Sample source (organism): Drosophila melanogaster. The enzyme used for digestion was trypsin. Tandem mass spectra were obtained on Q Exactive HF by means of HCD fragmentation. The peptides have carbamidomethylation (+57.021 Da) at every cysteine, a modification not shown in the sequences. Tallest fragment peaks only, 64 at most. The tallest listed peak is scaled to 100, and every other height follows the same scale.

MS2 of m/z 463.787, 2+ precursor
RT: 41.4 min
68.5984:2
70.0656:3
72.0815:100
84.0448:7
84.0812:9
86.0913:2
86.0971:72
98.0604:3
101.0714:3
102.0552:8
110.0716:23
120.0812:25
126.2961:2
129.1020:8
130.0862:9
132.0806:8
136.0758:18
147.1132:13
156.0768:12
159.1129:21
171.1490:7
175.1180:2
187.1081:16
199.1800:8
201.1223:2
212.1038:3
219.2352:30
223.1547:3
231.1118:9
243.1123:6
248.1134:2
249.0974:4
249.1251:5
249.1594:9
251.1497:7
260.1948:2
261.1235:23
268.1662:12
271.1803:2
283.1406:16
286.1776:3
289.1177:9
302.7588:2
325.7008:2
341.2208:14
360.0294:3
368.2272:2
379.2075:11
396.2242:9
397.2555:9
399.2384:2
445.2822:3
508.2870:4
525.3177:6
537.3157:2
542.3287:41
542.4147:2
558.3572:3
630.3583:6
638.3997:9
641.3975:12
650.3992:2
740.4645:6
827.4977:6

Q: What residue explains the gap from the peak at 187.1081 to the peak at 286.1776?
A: The interval measures 99.0695 and matches valine (V), residue mass 99.0684.

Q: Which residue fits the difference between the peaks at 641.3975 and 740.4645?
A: Peak-to-peak difference 99.0670; matches valine (V), residue mass 99.0684.

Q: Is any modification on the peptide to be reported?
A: Negative.

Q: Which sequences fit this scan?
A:
1. VSVVPNAIK, very high, 99%

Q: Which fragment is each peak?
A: 70.0656 imm(P); 72.0815 imm(V); 84.0812 imm(K-NH3); 86.0971 imm(L/I); 129.1020 y1-H2O; 130.0862 y1-NH3; 147.1132 y1; 159.1129 a2; 187.1081 b2; 212.1038 int PN; 260.1948 y2; 268.1662 b3-H2O; 283.1406 int PNA; 286.1776 b3; 396.2242 int PNAI; 445.2822 y4; 542.3287 y5; 641.3975 y6; 740.4645 y7; 827.4977 y8